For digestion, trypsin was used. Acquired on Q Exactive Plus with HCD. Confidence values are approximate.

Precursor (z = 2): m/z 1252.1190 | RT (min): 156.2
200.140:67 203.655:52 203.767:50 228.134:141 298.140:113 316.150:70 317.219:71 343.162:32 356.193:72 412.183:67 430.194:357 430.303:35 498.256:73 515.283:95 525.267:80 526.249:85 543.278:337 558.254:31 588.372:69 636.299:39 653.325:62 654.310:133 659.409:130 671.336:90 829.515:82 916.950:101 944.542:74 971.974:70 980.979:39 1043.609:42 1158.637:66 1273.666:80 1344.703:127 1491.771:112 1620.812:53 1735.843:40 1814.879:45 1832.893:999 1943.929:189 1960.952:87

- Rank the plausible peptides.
  DSINIQPDEFADDVDAVASALGLK (confident, 99%)

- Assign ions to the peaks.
  200.14  internal IN-CO
228.13  internal IN
298.14  b3-H2O+
316.15  b3+
317.22  y3+
356.19  internal NIQ
412.18  b4-H2O+
430.19  b4+
430.30  y4+
515.28  a5+
525.27  b5-H2O+
526.25  b5-NH3+
543.28  b5+
588.37  y6+
653.33  b6-H2O+
654.31  b6-NH3+
659.41  y7+
671.34  b6+
829.52  y9+
916.95  y18++
944.54  y10+
971.97  y19-H2O++
980.98  y19++
1043.61  y11+
1158.64  y12+
1273.67  y13+
1344.70  y14+
1491.77  y15+
1620.81  y16+
1735.84  y17+
1814.88  y18-H2O+
1832.89  y18+
1943.93  y19-NH3+
1960.95  y19+

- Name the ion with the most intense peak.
  At m/z 1832.893 the ion is y18+, which denotes the last 18 residues (PDEFADDVDAVASALGLK), charge 1+.

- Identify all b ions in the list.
  b3, b4, b5 and b6.

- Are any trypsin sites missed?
  Count: 0.